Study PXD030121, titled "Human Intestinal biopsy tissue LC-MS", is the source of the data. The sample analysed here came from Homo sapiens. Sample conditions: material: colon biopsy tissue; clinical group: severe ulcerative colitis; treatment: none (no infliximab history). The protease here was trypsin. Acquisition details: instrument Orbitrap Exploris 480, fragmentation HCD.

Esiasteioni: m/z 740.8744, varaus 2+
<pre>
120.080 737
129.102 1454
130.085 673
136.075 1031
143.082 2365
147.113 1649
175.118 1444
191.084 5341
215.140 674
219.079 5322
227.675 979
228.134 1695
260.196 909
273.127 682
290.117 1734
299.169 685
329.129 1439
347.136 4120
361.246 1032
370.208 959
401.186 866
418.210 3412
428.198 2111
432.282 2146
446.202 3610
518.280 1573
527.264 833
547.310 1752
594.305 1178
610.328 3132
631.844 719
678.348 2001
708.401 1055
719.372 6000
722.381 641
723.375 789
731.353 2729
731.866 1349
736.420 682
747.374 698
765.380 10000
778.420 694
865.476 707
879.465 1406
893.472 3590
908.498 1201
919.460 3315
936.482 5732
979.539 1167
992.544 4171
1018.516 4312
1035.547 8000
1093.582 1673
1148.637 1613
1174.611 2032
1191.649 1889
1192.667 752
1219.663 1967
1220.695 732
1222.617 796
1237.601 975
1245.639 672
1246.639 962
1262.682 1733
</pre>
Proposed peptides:
* SMAGVVK[Carbamyl]SMDATLK (fairly high, 90%)
Modified residues: carbamylation on K7; Intensity explained: 64%; Backbone bonds with an ion: 12 of 13; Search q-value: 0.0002; Precursor neutral mass: 1479.734 Da; Order not fixed by the main ion series: S1-M2
Fragment annotation: y1 = 147.113 | y2 = 260.196 | y3 = 361.246 | y4 = 432.282 | y5 = 547.310 | y6 = 678.348 | y7 = 765.380 | y8 = 936.482 | y9 = 1035.547 | y9^2 = 518.280 | y11 = 1191.649 | y12 = 1262.682 | y12^2 = 631.844 | b2 = 219.079 | b3 = 290.117 | b4 = 347.136 | b5 = 446.202 | y1-H2O = 129.102 | y1-NH3 = 130.085 | y7-H2O = 747.374 | y8-NH3 = 919.460 | y9-NH3 = 1018.516 | y11-NH3 = 1174.611 | y12-NH3 = 1245.639 | b4-H2O = 329.129 | b5-H2O = 428.198 | b6-H2O = 527.264 | a2 = 191.084 | a5 = 418.210 | p-H2O^2 = 731.866 | internal TL = 215.140 | internal AGV = 228.134 | y12-NH3 iso1 = 1246.639